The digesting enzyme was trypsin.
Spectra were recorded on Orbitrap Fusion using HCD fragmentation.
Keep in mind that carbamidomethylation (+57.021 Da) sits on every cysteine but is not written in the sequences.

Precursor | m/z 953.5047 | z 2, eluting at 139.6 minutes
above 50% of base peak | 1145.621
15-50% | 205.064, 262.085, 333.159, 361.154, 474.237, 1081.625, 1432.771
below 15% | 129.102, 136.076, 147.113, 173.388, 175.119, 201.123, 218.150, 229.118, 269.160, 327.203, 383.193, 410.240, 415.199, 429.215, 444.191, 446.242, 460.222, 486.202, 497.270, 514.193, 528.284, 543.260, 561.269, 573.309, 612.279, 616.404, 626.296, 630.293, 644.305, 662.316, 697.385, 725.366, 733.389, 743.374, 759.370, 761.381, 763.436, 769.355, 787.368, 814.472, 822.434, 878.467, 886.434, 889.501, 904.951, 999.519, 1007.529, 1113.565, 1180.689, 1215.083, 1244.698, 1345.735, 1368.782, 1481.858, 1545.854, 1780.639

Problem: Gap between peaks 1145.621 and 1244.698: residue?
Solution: Between the peaks lies a gap of 99.077, matching valine (V), for which the residue mass is 99.068.

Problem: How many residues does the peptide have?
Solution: Its length is 19 residues.

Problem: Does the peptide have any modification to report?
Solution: Yes. To report: oxidation on M1 and oxidation on M13.

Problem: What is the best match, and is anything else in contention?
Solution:
#1 M(ox)GGVLSTVPAVDM(ox)GSIVIK, probability 99%

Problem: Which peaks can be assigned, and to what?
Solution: y(1)-H2O (129.102), y(1) (147.113), internal LS (201.123), b(2) (205.064), b(3) (262.085), internal GGVL (327.203), a(4) (333.159), b(4) (361.154), internal PAVD (383.193), b(5)-CH4SO (410.240), a(5) (446.242), b(5) (474.237), b(6)-CH4SO (497.270), b(6)-H2O (543.260), b(6) (561.269), y(11)++ (573.309), y(6) (616.404), b(7)-H2O (644.305), b(7) (662.316), b(8)-CH4SO (697.385), a(8) (733.389), b(8)-H2O (743.374), b(8) (761.381), y(7) (763.436), y(8) (878.467), y(11)-CH4SO (1081.625), y(11) (1145.621), y(12)-CH4SO (1180.689), y(12) (1244.698), y(13) (1345.735), y(14) (1432.771), y(15)-CH4SO (1481.858), y(15) (1545.854)

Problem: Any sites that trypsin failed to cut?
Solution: No missed sites.